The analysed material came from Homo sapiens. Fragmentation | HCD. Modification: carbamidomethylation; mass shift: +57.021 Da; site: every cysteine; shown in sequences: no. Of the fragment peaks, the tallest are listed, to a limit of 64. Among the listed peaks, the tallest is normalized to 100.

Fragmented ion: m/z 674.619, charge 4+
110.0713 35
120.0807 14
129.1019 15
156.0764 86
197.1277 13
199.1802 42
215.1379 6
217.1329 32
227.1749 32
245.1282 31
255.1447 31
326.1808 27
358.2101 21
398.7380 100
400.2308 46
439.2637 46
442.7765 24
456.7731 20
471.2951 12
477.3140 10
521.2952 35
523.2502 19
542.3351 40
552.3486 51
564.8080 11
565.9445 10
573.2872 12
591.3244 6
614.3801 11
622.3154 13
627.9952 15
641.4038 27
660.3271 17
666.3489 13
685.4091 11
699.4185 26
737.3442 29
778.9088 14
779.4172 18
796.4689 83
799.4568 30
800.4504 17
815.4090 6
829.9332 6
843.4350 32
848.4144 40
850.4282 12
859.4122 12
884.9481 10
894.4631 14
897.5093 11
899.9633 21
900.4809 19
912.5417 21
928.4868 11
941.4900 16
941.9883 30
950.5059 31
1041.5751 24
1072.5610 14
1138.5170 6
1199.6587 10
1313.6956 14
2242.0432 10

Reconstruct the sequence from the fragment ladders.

The neutral mass is 2694.447 Da for the 4+ precursor at m/z 674.619.

From the C-terminus, the y series, with water plus one proton (19.018) as its origin:
y1 156.0764: +137.0586 = H
y2 255.1447: +99.0683 = V
y3 326.1808: +71.0361 = A
y4 439.2637: +113.0829 = L/I
y5 552.3486: +113.0849 = L/I
y6 699.4185: +147.0699 = F
y7 796.4689: +97.0504 = P
y8 897.5093: +101.0404 = T
From the end of the y ladder to the whole peptide (MH+): 1797.94 = a stretch that the mass alone does not identify

b-ion ladder, read starting at the N-terminus, from a single proton (1.007):
b2 227.1749: +226.1676 = a mass that would fit L/I + L/I
b4 477.3140: +250.1391 = a gap (could be H + L/I, in either order)
b5 614.3801: +137.0661 = H
b6 685.4091: +71.0290 = A
b7 799.4568: +114.0477 = N
b8 912.5417: +113.0849 = L/I
b9 1041.5751: +129.0334 = E
b11 1199.6587: +158.0836 = a gap (could be A + S, or G + T, in either order)
b12 1313.6956: +114.0369 = N

The complement of y 897.5093 lies 485.26 from b 1313.6956: a stretch that the mass alone does not identify

Putting the steps together: [226.1676 Da][250.1391 Da]HANLE[158.0836 Da]N[485.26 Da]TPFLLAVH. This is not a full sequence. L = Leu or Ile.

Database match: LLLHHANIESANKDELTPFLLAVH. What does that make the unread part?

- LL: calculated 226.168, observed 226.1676
- LH: calculated 250.143, observed 250.1391
- SA: calculated 158.069, observed 158.0836
- KDEL: calculated 485.249, observed 485.26
The whole peptide comes to 2694.449 Da, against 2694.447 measured.

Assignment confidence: confident
Ions assigned: 156.0764 = y1+ | 255.1447 = y2+ | 326.1808 = y3+ | 439.2637 = y4+ | 552.3486 = y5+ | 699.4185 = y6+ | 796.4689 = y7+ | 398.7380 = y7++ | 897.5093 = y8+ | 227.1749 = b2+ | 477.3140 = b4+ | 614.3801 = b5+ | 685.4091 = b6+ | 799.4568 = b7+ | 400.2308 = b7++ | 912.5417 = b8+ | 456.7731 = b8++ | 1041.5751 = b9+ | 521.2952 = b9++ | 564.8080 = b10++ | 1199.6587 = b11+ | 1313.6956 = b12+ | 778.9088 = b14++ | 843.4350 = b15++ | 899.9633 = b16++ | 950.5059 = b17++ | 666.3489 = b18+++ | 1072.5610 = b19++ | 591.3244 = b11-H2O++ | 941.4900 = b17-H2O++ | 941.9883 = b17-NH3++ | 199.1802 = a2+ | 197.1277 = int LT-H2O | 215.1379 = int LT | 217.1329 = int PF-CO | 245.1282 = int PF | 358.2101 = int PFL | 471.2951 = int PFLL | 542.3351 = int PFLLA | 641.4038 = int PFLLAV | 110.0713 = imm H | 120.0807 = imm F | 779.4172 = b14++ iso1